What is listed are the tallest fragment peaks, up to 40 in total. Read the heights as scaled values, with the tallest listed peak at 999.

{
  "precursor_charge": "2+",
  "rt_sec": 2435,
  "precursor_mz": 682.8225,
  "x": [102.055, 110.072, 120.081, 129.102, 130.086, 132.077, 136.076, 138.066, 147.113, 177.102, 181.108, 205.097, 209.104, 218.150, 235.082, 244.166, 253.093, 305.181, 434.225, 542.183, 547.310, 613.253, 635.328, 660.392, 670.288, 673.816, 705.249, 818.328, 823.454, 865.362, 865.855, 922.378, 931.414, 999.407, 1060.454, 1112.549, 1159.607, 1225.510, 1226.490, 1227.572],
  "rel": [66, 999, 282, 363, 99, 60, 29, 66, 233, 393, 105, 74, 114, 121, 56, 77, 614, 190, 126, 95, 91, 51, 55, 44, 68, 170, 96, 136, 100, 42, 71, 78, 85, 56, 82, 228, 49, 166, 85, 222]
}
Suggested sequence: HDSSDYLLESAK - 99%
Chemical formula: C58H89N15O23
Error: +3.6 ppm
Bond coverage: 9 of 11
Protein's organism: Homo sapiens
Observed mass: 1363.630 Da
Stretches of unproven order: S3-D5
Assignments:
- y1, 147.113
- y2, 218.150
- y3, 305.181
- y4, 434.225
- y5, 547.310
- y6, 660.392
- y7, 823.454
- y10, 1112.549
- y11, 1227.572
- b2, 253.093
- b5, 542.183
- b6, 705.249
- b7, 818.328
- b8, 931.414
- b9, 1060.454
- y1-H2O, 129.102
- y1-NH3, 130.086
- b2-H2O, 235.082
- precursor-H2O 2+, 673.816
- E immonium, 102.055
- H immonium, 110.072
- Y immonium, 136.076

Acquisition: The sample was taken from Homo sapiens. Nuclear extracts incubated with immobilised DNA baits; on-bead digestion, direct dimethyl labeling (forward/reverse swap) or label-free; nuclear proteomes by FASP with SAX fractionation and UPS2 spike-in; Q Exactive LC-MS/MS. Experimental condition: material: peripheral blood mononuclear cell nuclear extract; treatment: none (nuclear proteome); extract: nuclear extract, FASP digest; method: label-free, SAX fractionation; fraction: SAX pH 4. Method used for fragmentation: HCD.